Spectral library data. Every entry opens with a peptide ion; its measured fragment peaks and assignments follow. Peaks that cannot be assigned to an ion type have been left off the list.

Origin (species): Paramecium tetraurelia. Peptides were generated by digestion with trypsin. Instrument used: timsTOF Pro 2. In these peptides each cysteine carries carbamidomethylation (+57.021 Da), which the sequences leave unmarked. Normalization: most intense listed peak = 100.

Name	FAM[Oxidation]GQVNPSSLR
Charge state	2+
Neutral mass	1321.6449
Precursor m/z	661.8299
            mz  abundance (%)     assignment
       957.506            100             y9
       673.361             70             y6
       559.317             67             y5
       772.429             56             y7
       120.080             19     immonium F
       900.481             18             y8
       219.112             14             b2
       333.121             11 internal M[Oxidation]GQ
       366.147             11             b3
       191.117             10             a2
       175.118              8             y1
       101.071              7     immonium Q
       629.826              4   prec-CH4SO^2
       940.488              4         y9-NH3
       302.148              4       b3-CH4SO
       205.064              4 internal M[Oxidation]G
       551.224              4             b5
       462.262              3             y4
       586.296              3       b6-CH4SO
       219.079              3 internal AM[Oxidation]
       375.234              2             y3
$$$$
Assignment confidence: 99%

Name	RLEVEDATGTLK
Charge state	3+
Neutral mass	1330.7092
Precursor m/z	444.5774
            mz  abundance (%)     assignment
       399.233            100             b3
       498.301             90             b4
       742.368             59             b6
       705.373             45             y7
       519.311             43             y5
       102.055             42     immonium E
       418.264             32             y4
       627.344             29             b5
       470.306             26             a4
       215.138             20    internal TL
       590.348             19             y6
       687.361             16         y7-H2O
       243.133             14    internal LE
       816.404             14         y8-H2O
       260.195             13             y2
       201.122             12       y4-NH3^2
       147.112             11             y1
       813.404             11             b7
       270.191             10             b2
       371.238             10             a3
       834.412              8             y8
       229.117              8    internal EV
       159.076              8    internal TG
       572.333              8         y6-H2O
       129.102              8         y1-H2O
       501.302              7         y5-H2O
       599.350              7             a5
       242.111              7 internal TGT-H2O
       260.123              6   internal TGT
       724.358              6         b6-H2O
       227.065              6 internal ED-H2O
       245.075              6    internal ED
       361.242              5             y3
       130.086              5         y1-NH3
       344.143              5   internal VED
       480.291              4         b4-H2O
       187.070              3    internal DA
       173.091              3    internal AT
       725.349              3         b6-NH3
$$$$
Assignment confidence: 99%

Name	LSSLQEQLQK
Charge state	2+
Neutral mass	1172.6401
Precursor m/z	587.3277
            mz  abundance (%)     assignment
        86.097            100   immonium L/I
       173.128             54             a2
       973.526             35             y8
       201.122             33             b2
       645.348             27             y5
       270.143             27         b3-H2O
       147.112             24             y1
       773.410             22             y6
      1060.555             19             y9
       756.381             12         y6-NH3
       129.102             11         y1-H2O
       886.496              9             y7
       516.311              7             y4
       130.085              7         y1-NH3
       101.071              6     immonium Q
       258.143              6         y2-NH3
       183.112              6         b2-H2O
       242.148              6    internal LQ
        84.081              5 immonium K-NH3
$$$$
Assignment confidence: 99%

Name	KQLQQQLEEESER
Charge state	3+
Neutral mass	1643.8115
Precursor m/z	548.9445
            mz  abundance (%)     assignment
       778.321            100             y6
       649.278             78             y5
       891.401             48             y7
       520.236             31             y4
       391.192             29             y3
       120.080             17       b2-H2O^2
       760.310             16         y6-H2O
       754.420             15             b6
       626.360             11             b5
       175.118              9             y1
       370.244              9             b3
       631.268              9         y5-H2O
       481.277              8         b4-NH3
       242.149              5    internal QL
       369.203              5       b6-NH3^2
$$$$
Assignment confidence: 99%